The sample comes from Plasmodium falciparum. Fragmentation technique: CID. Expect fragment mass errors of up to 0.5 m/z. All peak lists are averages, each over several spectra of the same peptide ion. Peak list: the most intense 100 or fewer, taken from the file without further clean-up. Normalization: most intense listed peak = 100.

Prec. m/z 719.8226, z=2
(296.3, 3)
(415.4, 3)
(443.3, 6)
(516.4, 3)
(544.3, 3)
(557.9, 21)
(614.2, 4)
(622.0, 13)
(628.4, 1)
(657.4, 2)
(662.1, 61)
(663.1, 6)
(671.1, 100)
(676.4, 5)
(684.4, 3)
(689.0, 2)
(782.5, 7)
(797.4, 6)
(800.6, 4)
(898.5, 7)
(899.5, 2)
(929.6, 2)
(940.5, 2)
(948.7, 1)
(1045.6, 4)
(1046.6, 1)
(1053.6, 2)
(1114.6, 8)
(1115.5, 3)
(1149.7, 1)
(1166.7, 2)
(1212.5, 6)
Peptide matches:
* LLS(ph)FTS(ph)NDILR: 98%
PTMs: phosphorylation on S3 and phosphorylation on S6
Chemical formula: C57H97N15O24P2
Calculated mass: 1437.6306 Da
Ion assignments:
b3-H3PO4 296.3
b4-H3PO4 443.3
y4 516.4
b5-H3PO4 544.3
y9-H3PO4++ 557.9
prec-H3PO4++ 671.1
y6 797.4
y7-H3PO4 800.6
y7 898.5
y7 13C 899.5
b8-H3PO4 940.5
y8 1045.6
y8 13C 1046.6
b9-H3PO4 1053.6
y9-H3PO4 1114.6
y9-H3PO4 13C 1115.5
b10-H3PO4 1166.7
y9 1212.5